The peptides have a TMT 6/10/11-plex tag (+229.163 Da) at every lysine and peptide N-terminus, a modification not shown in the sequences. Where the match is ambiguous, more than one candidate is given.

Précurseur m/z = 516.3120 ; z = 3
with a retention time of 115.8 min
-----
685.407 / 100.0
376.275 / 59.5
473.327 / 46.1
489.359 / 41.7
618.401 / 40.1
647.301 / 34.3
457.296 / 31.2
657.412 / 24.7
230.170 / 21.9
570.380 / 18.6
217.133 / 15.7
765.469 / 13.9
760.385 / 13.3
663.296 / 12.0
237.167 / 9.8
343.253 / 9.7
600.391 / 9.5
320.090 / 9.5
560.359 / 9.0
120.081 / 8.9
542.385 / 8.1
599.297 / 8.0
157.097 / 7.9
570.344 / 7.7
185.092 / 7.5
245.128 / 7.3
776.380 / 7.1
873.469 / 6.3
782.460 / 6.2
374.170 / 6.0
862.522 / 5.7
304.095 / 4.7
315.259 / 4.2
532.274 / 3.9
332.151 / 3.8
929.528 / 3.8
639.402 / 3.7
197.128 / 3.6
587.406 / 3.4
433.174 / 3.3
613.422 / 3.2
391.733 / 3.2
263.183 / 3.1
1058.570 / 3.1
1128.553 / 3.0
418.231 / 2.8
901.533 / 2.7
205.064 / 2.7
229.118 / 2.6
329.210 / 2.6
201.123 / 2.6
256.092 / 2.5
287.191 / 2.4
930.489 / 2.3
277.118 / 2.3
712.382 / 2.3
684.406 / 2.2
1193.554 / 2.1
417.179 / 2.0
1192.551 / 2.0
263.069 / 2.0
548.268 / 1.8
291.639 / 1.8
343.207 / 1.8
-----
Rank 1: INLDPFEIK - 0.99
Chemical formula: C67[13C]8H121N13[15N]2O19
Theoretical neutral mass: 1545.9172 Da
Mass error: -2.0 ppm
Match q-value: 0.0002
Observed mass: 1545.914 Da
Order not fixed by the main ion series: none
Identified fragments: immonium F (120.081), int. LD-CO (201.123), int. PF-CO (217.133), int. LD (229.118), whole tag (230.170), int. PF (245.128), int. FE (277.118), a(1)+ (315.259), b(1)+ (343.253), int. PFE (374.170), y(1)+ (376.275), b(2)+ (457.296), y(2)+ (489.359), a(3)+ (542.385), b(3)+ (570.380), y(3)-H2O+ (600.391), y(3)+ (618.401), a(4)+ (657.412), b(4)+ (685.407), y(4)+ (765.469), b(5)+ (782.460), y(5)+ (862.522), a(6)+ (901.533), b(6)+ (929.528), b(7)+ (1058.570)

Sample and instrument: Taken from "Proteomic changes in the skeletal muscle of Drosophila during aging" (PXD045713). The sample under study is from Drosophila melanogaster. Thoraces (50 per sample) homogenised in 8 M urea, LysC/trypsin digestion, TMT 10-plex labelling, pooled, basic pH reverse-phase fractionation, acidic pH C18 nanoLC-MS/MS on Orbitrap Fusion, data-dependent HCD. Recorded for this sample: run type: fraction series; strain: w1118; material: thorax (skeletal muscle), male; mixed conditions: age 1 week and 8 weeks; fraction: 1. Proteins were subjected to digestion with trypsin. Setup: Orbitrap Fusion, HCD.